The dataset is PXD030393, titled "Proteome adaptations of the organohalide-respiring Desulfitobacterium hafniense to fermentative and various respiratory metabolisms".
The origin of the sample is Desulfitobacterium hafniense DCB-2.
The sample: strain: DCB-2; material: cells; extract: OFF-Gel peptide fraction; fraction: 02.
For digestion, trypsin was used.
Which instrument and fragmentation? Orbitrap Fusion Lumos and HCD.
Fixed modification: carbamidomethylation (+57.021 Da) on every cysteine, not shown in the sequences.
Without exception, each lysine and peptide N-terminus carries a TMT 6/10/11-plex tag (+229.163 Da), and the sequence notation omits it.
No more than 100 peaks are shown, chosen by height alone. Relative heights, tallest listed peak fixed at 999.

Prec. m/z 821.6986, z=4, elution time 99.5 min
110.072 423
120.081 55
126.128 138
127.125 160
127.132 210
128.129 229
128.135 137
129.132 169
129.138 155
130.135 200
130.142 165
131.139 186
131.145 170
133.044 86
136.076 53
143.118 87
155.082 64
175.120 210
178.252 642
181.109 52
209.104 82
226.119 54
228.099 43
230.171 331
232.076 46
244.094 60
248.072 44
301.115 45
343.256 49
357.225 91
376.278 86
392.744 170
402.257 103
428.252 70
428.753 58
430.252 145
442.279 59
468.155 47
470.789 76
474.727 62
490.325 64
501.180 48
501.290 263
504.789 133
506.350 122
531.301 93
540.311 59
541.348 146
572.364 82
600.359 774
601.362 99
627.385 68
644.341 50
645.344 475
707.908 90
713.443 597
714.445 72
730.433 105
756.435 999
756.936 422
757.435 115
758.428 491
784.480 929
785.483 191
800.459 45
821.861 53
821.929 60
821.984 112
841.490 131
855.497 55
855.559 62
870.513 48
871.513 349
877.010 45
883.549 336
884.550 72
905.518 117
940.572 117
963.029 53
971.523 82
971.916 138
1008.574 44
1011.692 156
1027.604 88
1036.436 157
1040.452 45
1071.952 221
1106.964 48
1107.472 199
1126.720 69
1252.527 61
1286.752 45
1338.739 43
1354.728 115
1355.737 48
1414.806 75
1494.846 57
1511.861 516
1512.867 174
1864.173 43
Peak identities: 126.128 -> reporter | 127.125 -> reporter | 127.132 -> reporter | 128.129 -> reporter | 128.135 -> reporter | 129.132 -> reporter | 129.138 -> reporter | 130.135 -> reporter | 130.142 -> reporter | 131.139 -> reporter | 131.145 -> reporter | 133.044 -> C(cam) immonium | 155.082 -> int PG | 175.120 -> y1+ | 226.119 -> int PGA | 230.171 -> tag ion | 232.076 -> int CA | 244.094 -> int DGA | 248.072 -> int SC | 301.115 -> int DGAG | 402.257 -> a2+ | 430.252 -> b2+ | 501.180 -> int PGACD | 501.290 -> b3+ | 506.350 -> y7++ | 541.348 -> y5+ | 572.364 -> a4+ | 600.359 -> b4+ | 601.362 -> b4+ 13C | 707.908 -> y11++ | 713.443 -> b5+ | 714.445 -> b5+ 13C | 756.435 -> y12++ | 756.936 -> y12++ 13C | 757.435 -> y12++ 13C2 | 784.480 -> b6+ | 785.483 -> b6+ 13C | 841.490 -> y14++ | 855.559 -> a7+ | 877.010 -> y15++ | 883.549 -> b7+ | 884.550 -> b7+ 13C | 905.518 -> y16++ | 940.572 -> b8+ | 963.029 -> y17++ | 1011.692 -> y7+ | 1027.604 -> b9+ | 1126.720 -> y8+ | 1286.752 -> y9+ | 1414.806 -> y11+ | 1494.846 -> y12-NH3+ | 1511.861 -> y12+ | 1512.867 -> y12+ 13C
Proposed peptide: AQ[Deamidated]AVIAVGSCATDGAGIPGACDIKPIGVR (confident, 98%)
Modifications: deamidation on Q2
Elemental formula: C135[13C]8H241N37[15N]2O44S2
Theoretical neutral mass: 3282.7470 Da
Precursor mass error: +5.6 ppm
Backbone bonds with an ion: 19 of 28
Protein match: Hydrogenase (NiFe) small subunit HydA (Dhaf_2743, B8FWF7)
Residues: 146-174